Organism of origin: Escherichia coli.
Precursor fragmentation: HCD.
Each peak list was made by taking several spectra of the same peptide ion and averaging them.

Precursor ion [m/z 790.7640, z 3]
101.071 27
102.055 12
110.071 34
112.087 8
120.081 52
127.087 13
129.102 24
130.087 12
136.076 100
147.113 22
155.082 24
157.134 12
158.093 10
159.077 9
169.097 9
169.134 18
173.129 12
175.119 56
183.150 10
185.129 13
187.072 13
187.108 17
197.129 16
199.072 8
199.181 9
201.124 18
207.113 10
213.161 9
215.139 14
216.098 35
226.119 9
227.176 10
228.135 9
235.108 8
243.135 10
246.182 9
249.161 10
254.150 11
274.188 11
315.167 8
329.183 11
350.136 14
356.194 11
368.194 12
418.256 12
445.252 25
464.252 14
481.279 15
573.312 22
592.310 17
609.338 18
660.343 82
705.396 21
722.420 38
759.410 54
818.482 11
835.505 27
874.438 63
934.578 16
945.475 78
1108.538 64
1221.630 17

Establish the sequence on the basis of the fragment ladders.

Precursor record: m/z 790.7640 | charge 3+ | neutral mass 2369.270 Da.

The y ladder begins at 19.018 (water plus a proton) and is read from the C-terminus:
y1 175.119: +156.101 = R
y2 274.188: +99.069 = V
y4 445.252: +171.064 = maybe G + N; order not shown
y5 573.312: +128.060 = Q
y6 660.343: +87.031 = S
y7 759.410: +99.067 = V
y8 874.438: +115.028 = D
y9 945.475: +71.037 = A
y10 1108.538: +163.063 = Y
y11 1221.630: +113.092 = L/I
Last y ion to MH+: 1148.65 = a gap, left open

b ions, from the N-terminus, starting at a proton (1.007):
b2 155.082: +154.075 = maybe G + P; order not shown
b3 254.150: +99.068 = V
b4 368.194: +114.044 = N
b5 481.279: +113.085 = L/I
b6 609.338: +128.059 = Q
b7 722.420: +113.082 = L/I
b8 835.505: +113.085 = L/I
b9 934.578: +99.073 = V

Joining the ladders at b 934.578 and y 1221.630: 215.08 = maybe N + T, or Q + S; order not shown

Reading, N- to C-terminus: {154.075}VNLQLLV{215.08}LYADVSQ{171.064}VR (unresolved stretches are given as masses). I and L are not distinguished.

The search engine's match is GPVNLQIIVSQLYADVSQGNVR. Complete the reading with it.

GP accounts for the 154.075 gap (calc. 154.074).
SQ accounts for the 215.08 gap (calc. 215.091).
GN accounts for the 171.064 gap (calc. 171.064).
The peptide's calculated mass is 2369.270 Da.

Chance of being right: 0.99
Annotated peaks:
* 136.076 = imm(Y)
* 660.343 = y6
* 945.475 = y9
* 1108.538 = y10
* 874.438 = y8
* 175.119 = y1
* 759.410 = y7
* 722.420 = b7
* 216.098 = int. SQ
* 835.505 = b8
* 101.071 = imm(Q)
* 445.252 = y4
* 155.082 = b2
* 573.312 = y5
* 705.396 = b7-17
* 169.134 = int. PV-28
* 609.338 = b6
* 187.108 = int. VS
* 1221.630 = y11
* 592.310 = b6-17
* 197.129 = int. PV
* 934.578 = b9
* 481.279 = b5
* 464.252 = b5-17
* 350.136 = int. YAD
* 187.072 = int. AD
* 127.087 = a2
* 368.194 = b4
* 356.194 = int. NLQ
* 329.183 = int. SQL
* 254.150 = b3
* 818.482 = b8-17
* 274.188 = y2
* 227.176 = int. II
* 207.113 = int. YA-28
* 158.093 = y1-17
* 199.181 = int. II-28
* 169.097 = int. VS-18
* 159.077 = int. AD-28
* 213.161 = int. IV
* 228.135 = int. NL
* 235.108 = int. YA
* 112.087 = imm(R-17)
* 315.167 = int. VSQ